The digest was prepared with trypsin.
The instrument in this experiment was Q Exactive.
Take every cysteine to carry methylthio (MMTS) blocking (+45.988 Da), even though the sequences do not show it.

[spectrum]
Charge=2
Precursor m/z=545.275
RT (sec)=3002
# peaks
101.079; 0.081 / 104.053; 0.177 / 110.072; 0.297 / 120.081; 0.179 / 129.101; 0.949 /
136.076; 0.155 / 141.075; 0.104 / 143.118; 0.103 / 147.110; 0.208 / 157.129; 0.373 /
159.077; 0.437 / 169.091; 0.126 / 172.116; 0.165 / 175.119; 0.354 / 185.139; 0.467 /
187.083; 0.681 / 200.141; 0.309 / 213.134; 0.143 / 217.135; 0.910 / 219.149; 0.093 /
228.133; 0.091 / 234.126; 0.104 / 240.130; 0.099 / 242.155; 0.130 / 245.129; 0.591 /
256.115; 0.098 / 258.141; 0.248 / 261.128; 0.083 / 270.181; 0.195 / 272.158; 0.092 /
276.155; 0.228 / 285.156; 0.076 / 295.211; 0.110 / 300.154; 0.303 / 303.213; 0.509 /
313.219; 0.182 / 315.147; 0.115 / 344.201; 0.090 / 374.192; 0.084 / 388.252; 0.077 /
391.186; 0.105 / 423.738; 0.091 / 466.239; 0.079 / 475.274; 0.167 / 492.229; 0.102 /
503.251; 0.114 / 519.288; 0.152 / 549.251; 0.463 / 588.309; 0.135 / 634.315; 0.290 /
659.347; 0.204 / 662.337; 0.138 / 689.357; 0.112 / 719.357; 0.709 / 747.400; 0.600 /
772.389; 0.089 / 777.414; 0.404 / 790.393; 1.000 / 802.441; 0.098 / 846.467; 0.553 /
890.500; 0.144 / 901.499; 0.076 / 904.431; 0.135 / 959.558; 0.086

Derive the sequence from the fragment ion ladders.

Precursor (2+) at m/z 545.275: neutral mass 1088.535 Da.

y ladder (C-terminus first), start = water + proton (19.018):
y1 147.110: +128.092 = K
y2 276.155: +129.045 = E
y3 391.186: +115.031 = D
y4 492.229: +101.043 = T
y5 549.251: +57.022 = G
y6 662.337: +113.086 = L/I
y7 719.357: +57.020 = G
y8 790.393: +71.036 = A
Step from the final y ion to the whole peptide (MH+): 299.15 = a gap that could be L/I + W

From these steps alone: {299.15}AGLGTDEK. Mass does not tell L from I, so L stands for either.

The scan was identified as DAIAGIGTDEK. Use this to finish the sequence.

Gap 299.15 -> DAI (299.148)
Total: 1088.535 Da calculated, 1088.535 Da from the precursor.

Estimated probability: 99%
Explained peaks: 129.101 y1-H2O | 147.110 y1 | 159.077 a2 | 228.133 int. GIG | 258.141 y2-H2O | 272.158 a3 | 276.155 y2 | 300.154 b3 | 391.186 y3 | 492.229 y4 | 549.251 y5 | 662.337 y6 | 719.357 y7 | 772.389 y8-H2O | 790.393 y8
Likely also present: MLVLDTDKR [z=2] - 175.119 y1 | 303.213 y2 | 344.201 b3 | 519.288 y4 | 634.315 y5 | 747.400 y6 | 846.467 y7